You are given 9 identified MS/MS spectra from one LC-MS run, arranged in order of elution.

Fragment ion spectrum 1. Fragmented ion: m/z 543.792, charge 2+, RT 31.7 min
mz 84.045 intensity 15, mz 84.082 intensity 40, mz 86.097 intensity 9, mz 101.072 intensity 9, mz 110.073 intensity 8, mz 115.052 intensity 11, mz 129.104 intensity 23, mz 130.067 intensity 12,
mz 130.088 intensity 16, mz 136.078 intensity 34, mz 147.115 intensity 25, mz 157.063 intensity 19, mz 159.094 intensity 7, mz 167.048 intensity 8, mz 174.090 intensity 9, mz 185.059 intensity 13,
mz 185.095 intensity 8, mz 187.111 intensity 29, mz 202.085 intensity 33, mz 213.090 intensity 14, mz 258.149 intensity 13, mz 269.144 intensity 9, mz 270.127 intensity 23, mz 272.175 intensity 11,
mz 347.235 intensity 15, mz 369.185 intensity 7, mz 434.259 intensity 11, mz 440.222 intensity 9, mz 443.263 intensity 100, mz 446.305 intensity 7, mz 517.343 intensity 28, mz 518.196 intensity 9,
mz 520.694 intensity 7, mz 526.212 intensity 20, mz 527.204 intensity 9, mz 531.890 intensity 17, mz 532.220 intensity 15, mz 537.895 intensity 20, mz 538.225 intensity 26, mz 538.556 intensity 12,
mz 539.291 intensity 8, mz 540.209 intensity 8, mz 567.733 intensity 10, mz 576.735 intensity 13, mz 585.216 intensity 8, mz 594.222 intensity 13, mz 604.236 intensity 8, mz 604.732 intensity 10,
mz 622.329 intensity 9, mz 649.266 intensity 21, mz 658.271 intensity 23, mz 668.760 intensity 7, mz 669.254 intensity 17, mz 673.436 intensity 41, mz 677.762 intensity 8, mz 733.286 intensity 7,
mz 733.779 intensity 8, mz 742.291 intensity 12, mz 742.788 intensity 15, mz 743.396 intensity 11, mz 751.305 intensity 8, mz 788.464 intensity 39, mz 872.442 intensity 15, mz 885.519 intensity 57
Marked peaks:
ion	m/z
immonium K-NH3	84.082
y1-H2O	129.104
y1-NH3	130.088
y1	147.115
a2	174.090
b2-NH3	185.059
b2	202.085
y3	347.235
internal PDGV	369.185
y9-H2O^2	434.259
internal PDGVA	440.222
y9^2	443.263
y4	446.305
y5	517.343
internal PDGVAV	539.291
y7	673.436
y8	788.464
y9	885.519
Call: SNPDGVAVTVK
Confidence: 99%
Competing matches: none in contention
Monoisotopic mass: 1085.5717 Da
Share of listed intensity explained: 44%
Order not fixed by the main ion series: S1-N2, G5-V6, T9-V10

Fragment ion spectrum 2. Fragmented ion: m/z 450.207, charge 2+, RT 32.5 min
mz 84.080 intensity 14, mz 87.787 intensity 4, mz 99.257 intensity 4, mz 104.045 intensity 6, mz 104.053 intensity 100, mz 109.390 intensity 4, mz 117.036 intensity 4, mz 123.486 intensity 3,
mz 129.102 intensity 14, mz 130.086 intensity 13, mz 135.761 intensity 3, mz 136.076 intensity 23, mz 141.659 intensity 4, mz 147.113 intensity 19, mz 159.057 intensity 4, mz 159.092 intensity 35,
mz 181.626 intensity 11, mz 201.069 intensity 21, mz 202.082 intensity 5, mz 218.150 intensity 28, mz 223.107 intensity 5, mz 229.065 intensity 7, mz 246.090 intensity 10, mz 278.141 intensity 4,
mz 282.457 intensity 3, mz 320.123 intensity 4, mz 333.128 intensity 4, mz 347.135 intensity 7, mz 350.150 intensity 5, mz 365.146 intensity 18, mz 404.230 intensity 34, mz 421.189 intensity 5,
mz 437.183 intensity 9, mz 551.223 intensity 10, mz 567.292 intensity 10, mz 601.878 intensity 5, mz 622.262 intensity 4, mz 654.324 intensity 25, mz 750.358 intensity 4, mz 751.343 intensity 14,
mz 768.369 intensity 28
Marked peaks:
ion	m/z
immonium K-NH3	84.080
immonium M	104.053
y1-H2O	129.102
y1-NH3	130.086
immonium Y	136.076
y1	147.113
immonium W	159.092
internal NS	202.082
y2	218.150
b2-NH3	229.065
b2	246.090
internal NSY-H2O	347.135
internal YW	350.150
internal NSY	365.146
y3	404.230
internal YWA	421.189
internal SYW	437.183
internal NSYW	551.223
y4	567.292
y5	654.324
y6-H2O	750.358
y6-NH3	751.343
y6	768.369
Call: MNSYWAK
Confidence: 99%
Competing matches: none in contention
Monoisotopic mass: 898.4007 Da
Share of listed intensity explained: 82%
Order not fixed by the main ion series: none

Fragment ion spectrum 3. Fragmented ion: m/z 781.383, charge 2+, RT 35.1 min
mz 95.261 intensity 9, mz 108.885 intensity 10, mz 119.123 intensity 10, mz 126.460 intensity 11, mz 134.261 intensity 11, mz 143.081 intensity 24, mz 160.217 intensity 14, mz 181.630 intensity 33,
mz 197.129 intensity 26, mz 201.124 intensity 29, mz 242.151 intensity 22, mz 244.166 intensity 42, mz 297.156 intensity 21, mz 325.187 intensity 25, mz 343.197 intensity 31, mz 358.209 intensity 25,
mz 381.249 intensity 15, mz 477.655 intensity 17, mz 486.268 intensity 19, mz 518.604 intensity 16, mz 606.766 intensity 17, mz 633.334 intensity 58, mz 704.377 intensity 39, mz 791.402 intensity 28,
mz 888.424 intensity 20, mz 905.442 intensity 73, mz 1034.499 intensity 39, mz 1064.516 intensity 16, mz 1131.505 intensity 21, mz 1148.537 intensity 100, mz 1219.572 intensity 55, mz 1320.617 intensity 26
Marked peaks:
ion	m/z
b2	143.081
internal VT	201.124
b3	242.151
y2	244.166
b4-H2O	325.187
b4	343.197
y3	358.209
y4	486.268
y5	633.334
y6	704.377
y7	791.402
y8-NH3	888.424
y8	905.442
y9	1034.499
y10-NH3	1131.505
y10	1148.537
y11	1219.572
y12	1320.617
Call: AAVTANENSAFQNPK
Confidence: 99%
Competing matches: none in contention
Monoisotopic mass: 1560.7532 Da
Share of listed intensity explained: 75%
Order not fixed by the main ion series: P14-K15

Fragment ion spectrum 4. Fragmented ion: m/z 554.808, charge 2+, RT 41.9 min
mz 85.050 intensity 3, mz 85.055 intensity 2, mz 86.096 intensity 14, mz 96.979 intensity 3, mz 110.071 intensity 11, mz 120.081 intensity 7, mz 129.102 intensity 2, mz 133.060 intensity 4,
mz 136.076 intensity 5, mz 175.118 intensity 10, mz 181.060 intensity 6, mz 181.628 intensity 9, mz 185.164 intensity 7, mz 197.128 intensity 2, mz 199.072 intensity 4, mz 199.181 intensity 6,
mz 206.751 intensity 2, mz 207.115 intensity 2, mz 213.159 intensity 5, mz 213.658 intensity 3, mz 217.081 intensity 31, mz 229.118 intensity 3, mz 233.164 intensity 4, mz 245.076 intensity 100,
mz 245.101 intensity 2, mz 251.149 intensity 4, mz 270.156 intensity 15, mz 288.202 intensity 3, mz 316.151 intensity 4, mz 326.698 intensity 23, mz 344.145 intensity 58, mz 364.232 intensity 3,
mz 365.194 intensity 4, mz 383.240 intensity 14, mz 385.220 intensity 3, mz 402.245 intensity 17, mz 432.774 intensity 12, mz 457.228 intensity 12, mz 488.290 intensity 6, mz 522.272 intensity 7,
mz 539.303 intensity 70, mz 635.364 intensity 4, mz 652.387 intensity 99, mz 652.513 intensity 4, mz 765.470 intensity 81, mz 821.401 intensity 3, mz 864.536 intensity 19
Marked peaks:
ion	m/z
immonium L/I	86.096
immonium H	110.071
y1	175.118
internal VI-CO	185.164
internal VI	213.159
a2	217.081
internal EV	229.118
b2	245.076
internal IH	251.149
y4^2	270.156
y2	288.202
a3	316.151
y5^2	326.698
b3	344.145
internal IIH	364.232
internal IHN	365.194
y6^2	383.240
y3-NH3	385.220
y3	402.245
y7^2	432.774
b4	457.228
y8-H2O^2	488.290
y4-NH3	522.272
y4	539.303
y5-NH3	635.364
y5	652.387
y6	765.470
y7	864.536
Call: DEVIIHNIR
Confidence: 99%
Competing matches: none in contention
Monoisotopic mass: 1107.6037 Da
Share of listed intensity explained: 90%
Order not fixed by the main ion series: D1-E2

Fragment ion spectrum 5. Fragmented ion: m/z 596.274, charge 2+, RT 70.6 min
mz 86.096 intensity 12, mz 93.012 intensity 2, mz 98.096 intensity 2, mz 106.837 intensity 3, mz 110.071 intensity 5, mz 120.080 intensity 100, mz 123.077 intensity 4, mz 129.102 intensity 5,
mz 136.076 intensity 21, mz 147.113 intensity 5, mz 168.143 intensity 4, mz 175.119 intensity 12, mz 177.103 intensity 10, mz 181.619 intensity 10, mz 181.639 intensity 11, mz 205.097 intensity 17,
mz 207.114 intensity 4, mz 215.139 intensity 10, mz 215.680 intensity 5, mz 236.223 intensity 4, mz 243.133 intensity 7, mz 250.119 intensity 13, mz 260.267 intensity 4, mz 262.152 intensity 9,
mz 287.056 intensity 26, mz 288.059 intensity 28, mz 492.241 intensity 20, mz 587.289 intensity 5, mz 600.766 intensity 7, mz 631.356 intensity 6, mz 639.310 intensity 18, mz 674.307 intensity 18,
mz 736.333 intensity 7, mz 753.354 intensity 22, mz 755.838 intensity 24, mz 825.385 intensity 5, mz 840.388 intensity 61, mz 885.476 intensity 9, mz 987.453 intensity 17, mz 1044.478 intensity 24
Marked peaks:
ion	m/z
immonium F	120.080
y1	175.119
a2	177.103
b2	205.097
y2	262.152
y4	492.241
y5	639.310
y6-NH3	736.333
y6	753.354
y7	840.388
y8	987.453
y9	1044.478
Call: FGFSNFTESR
Confidence: 99%
Competing matches: none in contention
Monoisotopic mass: 1190.5356 Da
Share of listed intensity explained: 55%
Order not fixed by the main ion series: T7-E8

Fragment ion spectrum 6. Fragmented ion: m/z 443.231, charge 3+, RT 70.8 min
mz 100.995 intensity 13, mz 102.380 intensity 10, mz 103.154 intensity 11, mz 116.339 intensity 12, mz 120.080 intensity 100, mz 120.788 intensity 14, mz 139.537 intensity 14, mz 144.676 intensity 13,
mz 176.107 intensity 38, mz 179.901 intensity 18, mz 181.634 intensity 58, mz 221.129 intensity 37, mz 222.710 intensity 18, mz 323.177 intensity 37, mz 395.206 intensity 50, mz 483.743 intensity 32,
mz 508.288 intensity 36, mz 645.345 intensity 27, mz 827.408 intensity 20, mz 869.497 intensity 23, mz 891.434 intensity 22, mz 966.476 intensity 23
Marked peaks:
ion	m/z
immonium F	120.080
a2	221.129
y5^2	323.177
y3	395.206
y8^2	483.743
y4	508.288
y5	645.345
y8	966.476
Call: FTLGTYHIYGR
Confidence: 90%
Competing matches: none in contention
Monoisotopic mass: 1326.6721 Da
Share of listed intensity explained: 54%
Order not fixed by the main ion series: F1-L3, G4-Y6, Y9-R11

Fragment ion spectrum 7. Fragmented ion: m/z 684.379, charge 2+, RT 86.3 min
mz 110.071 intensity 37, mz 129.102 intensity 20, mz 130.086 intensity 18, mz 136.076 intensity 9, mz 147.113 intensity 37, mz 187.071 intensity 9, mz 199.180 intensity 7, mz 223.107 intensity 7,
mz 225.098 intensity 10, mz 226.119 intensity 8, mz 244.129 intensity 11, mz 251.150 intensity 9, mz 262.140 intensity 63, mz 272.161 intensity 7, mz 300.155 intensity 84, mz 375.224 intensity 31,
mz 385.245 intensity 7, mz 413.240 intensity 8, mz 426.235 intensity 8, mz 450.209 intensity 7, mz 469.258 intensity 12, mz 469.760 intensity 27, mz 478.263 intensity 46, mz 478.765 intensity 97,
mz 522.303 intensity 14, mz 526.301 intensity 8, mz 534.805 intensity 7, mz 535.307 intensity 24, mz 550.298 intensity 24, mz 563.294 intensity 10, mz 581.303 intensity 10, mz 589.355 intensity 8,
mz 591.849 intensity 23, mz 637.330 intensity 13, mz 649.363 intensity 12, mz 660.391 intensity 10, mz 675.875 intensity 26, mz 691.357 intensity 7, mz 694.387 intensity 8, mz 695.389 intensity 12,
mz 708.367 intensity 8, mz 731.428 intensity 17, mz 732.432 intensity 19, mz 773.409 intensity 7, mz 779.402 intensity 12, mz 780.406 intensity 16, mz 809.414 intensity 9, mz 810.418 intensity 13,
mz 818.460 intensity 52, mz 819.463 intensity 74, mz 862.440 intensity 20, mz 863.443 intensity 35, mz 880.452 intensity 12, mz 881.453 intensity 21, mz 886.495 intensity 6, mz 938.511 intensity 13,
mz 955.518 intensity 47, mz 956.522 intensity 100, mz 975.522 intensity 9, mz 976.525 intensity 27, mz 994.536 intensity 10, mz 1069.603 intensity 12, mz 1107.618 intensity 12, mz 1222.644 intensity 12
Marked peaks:
ion	m/z
immonium H	110.071
y1-H2O	129.102
y1-NH3	130.086
y1	147.113
b2	187.071
internal HS	225.098
y2-H2O	244.129
internal IH	251.150
y2	262.140
a3	272.161
b3	300.155
y3	375.224
a4	385.245
b4	413.240
y9-H2O^2	469.258
y9^2	478.263
a5	522.303
y10^2	534.805
b5	550.298
y5	589.355
b6	637.330
y6	660.391
b7	708.367
y7	731.428
b8	779.402
y8	818.460
b9-H2O	862.440
b9	880.452
y9	955.518
b10-H2O	975.522
Call: ADLIHSAATILDK
Confidence: 99%
Competing matches: none in contention
Monoisotopic mass: 1366.7456 Da
Share of listed intensity explained: 49%
Order not fixed by the main ion series: A1-D2

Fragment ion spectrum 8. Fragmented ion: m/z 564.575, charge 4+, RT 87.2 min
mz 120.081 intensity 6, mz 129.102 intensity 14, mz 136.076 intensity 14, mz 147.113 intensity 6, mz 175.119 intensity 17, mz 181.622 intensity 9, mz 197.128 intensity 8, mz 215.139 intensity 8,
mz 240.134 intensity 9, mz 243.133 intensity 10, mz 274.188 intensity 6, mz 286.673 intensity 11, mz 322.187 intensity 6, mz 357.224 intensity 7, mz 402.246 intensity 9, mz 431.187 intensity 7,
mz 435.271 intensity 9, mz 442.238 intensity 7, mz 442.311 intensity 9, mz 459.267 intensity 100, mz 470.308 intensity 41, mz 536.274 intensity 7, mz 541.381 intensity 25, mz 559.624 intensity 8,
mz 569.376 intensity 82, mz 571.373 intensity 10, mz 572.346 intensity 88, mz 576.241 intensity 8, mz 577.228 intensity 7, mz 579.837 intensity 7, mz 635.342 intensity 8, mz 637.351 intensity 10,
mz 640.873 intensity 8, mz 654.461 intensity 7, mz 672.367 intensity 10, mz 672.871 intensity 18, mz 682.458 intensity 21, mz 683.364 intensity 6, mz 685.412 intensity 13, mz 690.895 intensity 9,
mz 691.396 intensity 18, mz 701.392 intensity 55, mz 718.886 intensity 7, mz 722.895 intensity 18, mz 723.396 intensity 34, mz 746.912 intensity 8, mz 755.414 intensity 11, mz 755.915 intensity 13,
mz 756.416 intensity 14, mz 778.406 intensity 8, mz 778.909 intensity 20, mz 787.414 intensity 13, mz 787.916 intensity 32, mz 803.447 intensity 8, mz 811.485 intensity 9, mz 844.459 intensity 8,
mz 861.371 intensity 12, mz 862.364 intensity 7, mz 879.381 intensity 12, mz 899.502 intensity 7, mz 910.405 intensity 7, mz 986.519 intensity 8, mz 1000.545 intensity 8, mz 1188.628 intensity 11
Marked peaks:
ion	m/z
y1-H2O	129.102
y1	147.113
b3	357.224
a4	442.311
b4	470.308
y4	536.274
a5	541.381
b5	569.376
y5	635.342
a6	654.461
y12^2	672.367
b6	682.458
y13-CH4SO^2	690.895
y13^2	722.895
y14-CH4SO^2	755.414
y14-CH4SO^2 13C	755.915
y14-CH4SO^2 13C2	756.416
y14-H2O^2	778.406
y14-NH3^2	778.909
y14^2	787.414
Call: RSLLVIETADRPGLVVEM(+15.99)IK
Confidence: 90%
Competing matches: none in contention
Monoisotopic mass: 2254.2719 Da
Share of listed intensity explained: 34%
Order not fixed by the main ion series: R1-L3, A9-V15, E17-I19

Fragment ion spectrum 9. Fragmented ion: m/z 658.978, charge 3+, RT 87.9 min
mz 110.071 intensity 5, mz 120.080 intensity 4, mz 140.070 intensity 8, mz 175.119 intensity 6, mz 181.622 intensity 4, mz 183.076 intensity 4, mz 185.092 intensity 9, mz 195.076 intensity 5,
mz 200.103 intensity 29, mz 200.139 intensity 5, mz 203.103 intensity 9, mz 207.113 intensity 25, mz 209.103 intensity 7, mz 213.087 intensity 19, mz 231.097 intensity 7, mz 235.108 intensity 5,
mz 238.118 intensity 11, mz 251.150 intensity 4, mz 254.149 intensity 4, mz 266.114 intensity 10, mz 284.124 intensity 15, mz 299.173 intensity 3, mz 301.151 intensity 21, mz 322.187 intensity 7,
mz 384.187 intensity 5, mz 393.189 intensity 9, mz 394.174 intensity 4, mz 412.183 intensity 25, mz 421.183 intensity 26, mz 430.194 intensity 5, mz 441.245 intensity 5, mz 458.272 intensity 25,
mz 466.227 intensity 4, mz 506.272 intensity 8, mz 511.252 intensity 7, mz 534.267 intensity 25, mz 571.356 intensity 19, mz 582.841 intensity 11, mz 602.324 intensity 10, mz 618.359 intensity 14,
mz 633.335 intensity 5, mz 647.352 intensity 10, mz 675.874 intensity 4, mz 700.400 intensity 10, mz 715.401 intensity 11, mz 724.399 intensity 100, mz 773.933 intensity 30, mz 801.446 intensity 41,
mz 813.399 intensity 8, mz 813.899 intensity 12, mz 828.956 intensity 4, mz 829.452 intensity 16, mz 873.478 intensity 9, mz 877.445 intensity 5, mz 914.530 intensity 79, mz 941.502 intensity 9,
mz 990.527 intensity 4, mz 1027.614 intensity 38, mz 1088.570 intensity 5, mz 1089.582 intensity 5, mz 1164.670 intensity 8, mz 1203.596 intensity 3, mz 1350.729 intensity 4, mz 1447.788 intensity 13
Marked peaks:
ion	m/z
immonium H	110.071
immonium F	120.080
y1	175.119
a2	207.113
b2	235.108
y5	602.324
y6	715.401
y14^2	813.399
y14^2 13C	813.899
y8	941.502
y9	1088.570
y9 13C	1089.582
y10	1203.596
Call: SFDPSTHDFPELGELQR
Confidence: 90%
Competing matches: none in contention
Monoisotopic mass: 1973.9119 Da
Share of listed intensity explained: 13%
Order not fixed by the main ion series: S1-F2, P4-H7, P10-E11, G13-Q16
Likely also present: ETAQVPDAHIITELPSVR/3 at m/z 659.35, with b2 231.097, b4 430.194, y4 458.272, y5 571.356, y6 700.400, y7 801.446, y8 914.530, y9 1027.614, y10 1164.670, y12 1350.729, y13 1447.788

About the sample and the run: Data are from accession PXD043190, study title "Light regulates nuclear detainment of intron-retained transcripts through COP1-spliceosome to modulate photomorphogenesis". The sample was prepared from Arabidopsis thaliana. The peptides come from proteins digested with trypsin. Instrument: Orbitrap Fusion, HCD.